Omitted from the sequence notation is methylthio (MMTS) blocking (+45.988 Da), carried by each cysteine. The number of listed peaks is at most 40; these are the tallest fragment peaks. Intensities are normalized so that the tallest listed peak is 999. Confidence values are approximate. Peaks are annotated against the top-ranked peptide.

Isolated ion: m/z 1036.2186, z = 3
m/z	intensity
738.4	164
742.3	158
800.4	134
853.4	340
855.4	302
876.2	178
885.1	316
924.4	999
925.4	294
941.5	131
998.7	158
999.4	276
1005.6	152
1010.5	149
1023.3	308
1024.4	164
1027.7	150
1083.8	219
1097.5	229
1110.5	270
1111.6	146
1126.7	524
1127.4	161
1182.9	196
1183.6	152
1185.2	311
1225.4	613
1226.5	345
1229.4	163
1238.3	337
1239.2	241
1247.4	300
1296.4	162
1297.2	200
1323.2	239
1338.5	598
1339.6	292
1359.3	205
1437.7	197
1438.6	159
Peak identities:
ion	m/z
y6	738.4
y7 +D	853.4
y8 +A	924.4
y9 +V	1023.3
y10 +S	1110.5
y11 +D	1225.4
y12 +I	1338.5
y13 +V	1437.7
y18(2+)	1005.6
y21(2+) +GGK	1126.7
y22(2+) +I	1183.6
y23(2+) +Q	1247.4
b7	742.3
b8 +I	855.4
b11 +GGK	1097.5
b17(2+)	885.1
b19(2+) +ID	999.4
b22(2+) +SVA	1127.4
b23(2+) +D	1185.2
b25(2+) +YL	1323.2
b18(2+) or a10	941.5
y8 13C	925.4
y9 13C	1024.4
y10 13C	1111.6
y11 13C	1226.5
y12 13C	1339.6
y13 13C	1438.6
Peptide: LGETNVQIGGKPFTVQVIDSVADYLALMK
Match confidence: high
Mods: none | Precursor mass error: -2.6 ppm | Explained intensity: 77% | Bonds covered: 13 of 28 | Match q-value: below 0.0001 | Species: Bemisia tabaci | Precursor neutral mass: 3105.634 Da | Order not fixed by the main ion series: L1-V6, G9-K11, P12-Q16, Y24-L25, A26-K29

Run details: The specimen is from Bemisia tabaci. The sample: material: whole adult insects; medium: cotton seedlings. The protein sample was treated with trypsin for digestion. Instrument = LTQ Orbitrap Velos. Fragments were measured at unit resolution, so match them within 0.5 m/z.